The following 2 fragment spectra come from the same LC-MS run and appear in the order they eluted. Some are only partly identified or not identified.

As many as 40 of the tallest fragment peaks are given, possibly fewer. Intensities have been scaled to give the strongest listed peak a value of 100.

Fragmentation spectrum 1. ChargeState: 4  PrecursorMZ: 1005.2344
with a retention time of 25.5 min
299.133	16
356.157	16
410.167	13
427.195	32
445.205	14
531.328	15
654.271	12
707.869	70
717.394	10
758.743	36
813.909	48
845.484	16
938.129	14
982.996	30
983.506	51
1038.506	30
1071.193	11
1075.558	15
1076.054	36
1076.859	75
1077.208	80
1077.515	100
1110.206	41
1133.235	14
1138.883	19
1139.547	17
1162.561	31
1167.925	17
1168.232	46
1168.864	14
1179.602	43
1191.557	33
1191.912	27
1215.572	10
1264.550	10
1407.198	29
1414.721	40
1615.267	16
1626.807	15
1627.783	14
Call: NASTAASSVN[Deamidated]GDEPELDAHGKPIQPDGPATGADKADEVKR via the M+1 peak
Estimated confidence: 60%
Also possible: NASTAASSVNGDEPELDAHGKPIQ[Deamidated]PDGPATGADKADEVKR via the M+1 peak [20%]; NASTAASSVNGDEPELDAHGKPIQPDGPATGADKADEVKR via the M+2 peak [10%]
The extra dalton could be deamidation or an isotope peak.
Marked peaks for the first candidate: 356.157: b4-H2O; 427.195: b5-H2O; 445.205: b5; 531.328: y4; 707.869: y14^2+; 717.394: y6; 813.909: y16^2+; 845.484: y7; 938.129: y27^3+; 982.996: y19^2+; 983.506: y19^2+ M+1; 1038.506: y30^3+; 1075.558: y21^2+; 1076.054: y21^2+ M+1; 1076.859: y31^3+; 1138.883: y33^3+; 1179.602: y23^2+; 1191.557: y35^3+; 1414.721: y14; 1626.807: y16

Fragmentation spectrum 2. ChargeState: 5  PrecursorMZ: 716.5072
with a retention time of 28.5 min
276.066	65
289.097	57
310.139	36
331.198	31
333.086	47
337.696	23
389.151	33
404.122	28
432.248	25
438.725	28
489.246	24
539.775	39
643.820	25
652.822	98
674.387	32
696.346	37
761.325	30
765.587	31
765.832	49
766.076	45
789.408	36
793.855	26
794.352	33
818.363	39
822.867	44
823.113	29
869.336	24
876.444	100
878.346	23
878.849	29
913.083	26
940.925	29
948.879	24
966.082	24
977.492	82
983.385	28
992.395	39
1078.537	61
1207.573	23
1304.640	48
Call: AGC[Carbamidomethyl]DLYC[Carbamidomethyl]FHYEAAHSSDAESPETTSDNKTSPK via the M+3 peak
Estimated confidence: 90%
Marked peaks: 276.066: internal-C[Carbamidomethyl]D; 289.097: b3; 331.198: y3; 333.086: internal-GC[Carbamidomethyl]D; 337.696: y6^2+; 389.151: internal-C[Carbamidomethyl]DL; 404.122: b4; 432.248: y4; 438.725: y8^2+; 489.246: y9^2+; 539.775: y10^2+; 643.820: y12-H2O^2+; 652.822: y12^2+; 674.387: y6; 696.346: y13^2+; 789.408: y7; 876.444: y8; 940.925: y18^2+; 966.082: y26^3+; 977.492: y9; 1078.537: y10; 1207.573: y11; 1304.640: y12

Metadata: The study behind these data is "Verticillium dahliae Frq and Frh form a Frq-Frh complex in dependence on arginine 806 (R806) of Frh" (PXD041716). The sample analysed here came from Verticillium dahliae JR2. Mycelia grown 2 days in simulated xylem medium in light; GFP-trap pull-down; chloroform-methanol extraction; trypsin digestion with RapiGest; StageTip cleanup; LC-MS/MS on Q Exactive HF (HCD); MaxQuant/Perseus label-free analysis. Recorded for this sample: strain: JR2; material: mycelium; medium: simulated xylem medium (liquid); time: 2 days. Protein cleavage by trypsin. The mass spectrometer used was Q Exactive HF, with HCD as the fragmentation method.